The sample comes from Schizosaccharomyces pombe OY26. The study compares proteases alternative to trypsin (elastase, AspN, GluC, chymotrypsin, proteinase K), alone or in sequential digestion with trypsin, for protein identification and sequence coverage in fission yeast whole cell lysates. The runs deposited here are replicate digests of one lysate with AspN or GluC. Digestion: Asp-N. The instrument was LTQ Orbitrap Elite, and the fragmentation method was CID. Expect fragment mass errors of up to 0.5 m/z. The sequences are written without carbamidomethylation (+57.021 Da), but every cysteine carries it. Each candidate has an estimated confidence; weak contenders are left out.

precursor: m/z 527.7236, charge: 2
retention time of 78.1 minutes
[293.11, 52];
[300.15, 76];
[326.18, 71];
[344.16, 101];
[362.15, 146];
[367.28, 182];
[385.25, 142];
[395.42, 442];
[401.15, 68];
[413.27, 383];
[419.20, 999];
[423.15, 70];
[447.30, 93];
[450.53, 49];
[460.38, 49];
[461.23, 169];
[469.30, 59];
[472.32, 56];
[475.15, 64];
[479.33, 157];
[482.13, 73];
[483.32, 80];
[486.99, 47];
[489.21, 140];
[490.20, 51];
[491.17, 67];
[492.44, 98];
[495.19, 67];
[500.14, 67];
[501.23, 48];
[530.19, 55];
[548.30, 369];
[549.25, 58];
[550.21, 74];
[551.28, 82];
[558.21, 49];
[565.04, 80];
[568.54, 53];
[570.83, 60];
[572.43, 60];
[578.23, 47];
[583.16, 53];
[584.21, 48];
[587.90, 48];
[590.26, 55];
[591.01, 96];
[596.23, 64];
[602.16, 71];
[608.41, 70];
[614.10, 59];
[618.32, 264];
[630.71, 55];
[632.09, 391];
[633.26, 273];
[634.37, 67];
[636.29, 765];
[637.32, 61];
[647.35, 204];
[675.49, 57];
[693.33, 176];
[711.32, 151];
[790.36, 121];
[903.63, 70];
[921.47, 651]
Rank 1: ETLYEGPMD
Confidence: 99%
Modifications: none
Theoretical neutral mass: 1053.4325 Da
Precursor error: +0.2 ppm
Bond coverage: 6 of 8
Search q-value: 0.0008
Taxon: Schizosaccharomyces pombe
Observed mass: 1053.433 Da
Specificity: one end was not made by the enzyme
Residues the ladder does not order: E1-L3
Explained peaks:
b3-H2O 326.18
b3 344.16
y3 362.15
y4-H2O 401.15
y4 419.20
b4-H2O 489.21
b4-H2O iso1 490.20
y5-H2O 530.19
y5 548.30
y5 iso1 549.25
b5-H2O 618.32
b5 636.29
b5 iso1 637.32
b6 693.33
y6 711.32
b7 790.36
b8 921.47